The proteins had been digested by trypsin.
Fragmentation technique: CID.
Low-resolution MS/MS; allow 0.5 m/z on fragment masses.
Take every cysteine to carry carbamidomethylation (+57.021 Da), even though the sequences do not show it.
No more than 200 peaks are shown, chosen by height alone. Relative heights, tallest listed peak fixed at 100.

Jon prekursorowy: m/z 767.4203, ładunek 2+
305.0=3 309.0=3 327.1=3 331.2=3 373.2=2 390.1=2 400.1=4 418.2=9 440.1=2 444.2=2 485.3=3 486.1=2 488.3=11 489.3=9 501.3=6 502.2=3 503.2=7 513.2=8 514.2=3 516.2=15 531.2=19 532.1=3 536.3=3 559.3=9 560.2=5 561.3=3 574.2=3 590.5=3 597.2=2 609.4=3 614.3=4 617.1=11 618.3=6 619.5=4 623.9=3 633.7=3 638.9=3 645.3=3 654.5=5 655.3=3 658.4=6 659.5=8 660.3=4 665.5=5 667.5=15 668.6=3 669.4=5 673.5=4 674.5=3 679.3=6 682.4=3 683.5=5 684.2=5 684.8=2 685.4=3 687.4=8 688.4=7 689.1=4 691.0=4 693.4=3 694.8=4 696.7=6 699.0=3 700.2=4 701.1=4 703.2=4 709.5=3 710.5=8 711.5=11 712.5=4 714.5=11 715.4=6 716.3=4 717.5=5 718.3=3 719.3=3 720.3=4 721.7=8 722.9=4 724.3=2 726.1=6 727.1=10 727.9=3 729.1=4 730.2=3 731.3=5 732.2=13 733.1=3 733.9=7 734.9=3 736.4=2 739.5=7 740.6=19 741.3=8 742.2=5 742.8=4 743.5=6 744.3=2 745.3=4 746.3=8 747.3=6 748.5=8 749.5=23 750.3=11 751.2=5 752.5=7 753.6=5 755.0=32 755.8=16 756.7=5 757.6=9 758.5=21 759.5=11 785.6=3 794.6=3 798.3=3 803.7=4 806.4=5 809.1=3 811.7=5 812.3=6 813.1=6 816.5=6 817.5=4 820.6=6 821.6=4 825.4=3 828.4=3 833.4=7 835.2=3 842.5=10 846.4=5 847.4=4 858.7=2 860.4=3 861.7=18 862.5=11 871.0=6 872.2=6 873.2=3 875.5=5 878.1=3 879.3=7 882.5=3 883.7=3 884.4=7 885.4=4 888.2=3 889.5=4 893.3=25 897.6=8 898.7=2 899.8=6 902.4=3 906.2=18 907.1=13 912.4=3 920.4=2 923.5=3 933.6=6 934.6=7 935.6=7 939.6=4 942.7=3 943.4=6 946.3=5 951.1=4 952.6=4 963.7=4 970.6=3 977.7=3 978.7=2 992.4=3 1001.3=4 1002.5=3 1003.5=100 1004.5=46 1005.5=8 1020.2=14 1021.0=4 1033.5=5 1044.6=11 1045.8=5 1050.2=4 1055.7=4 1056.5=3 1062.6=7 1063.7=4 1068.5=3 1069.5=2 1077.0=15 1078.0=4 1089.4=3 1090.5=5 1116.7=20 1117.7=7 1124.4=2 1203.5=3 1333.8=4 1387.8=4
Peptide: LSGCLPYELGLLAK
Chance of being right: 99%
PTMs: only the fixed ones | Elemental formula: C70H116N16O20S | Monoisotopic mass: 1532.8273 Da | Precursor mass error: -0.8 ppm | Cleavages seen: 8 of 13 | Precursor neutral mass: 1532.826 Da
Marked peaks: 1003.5 (y9+) | 1004.5 (y9+ M+1) | 758.5 (prec-H2O++) | 1116.7 (y10+) | 531.2 (b5+) | 667.5 (y12++) | 418.2 (b4+) | 559.3 (y10++) | 513.2 (b5-H2O+) | 1117.7 (y10+ M+1) | 501.3 (y5+) | 1033.5 (b9+) | 1090.5 (b10+) | 614.3 (y6+) | 400.1 (b4-H2O+) | 1387.8 (b13+) | 1203.5 (b11+) | 532.1 (b5+ M+1) | 331.2 (y3+) | 502.2 (y5+ M+1) | 514.2 (b5-H2O+ M+1) | 920.4 (b8+) | 444.2 (y4+)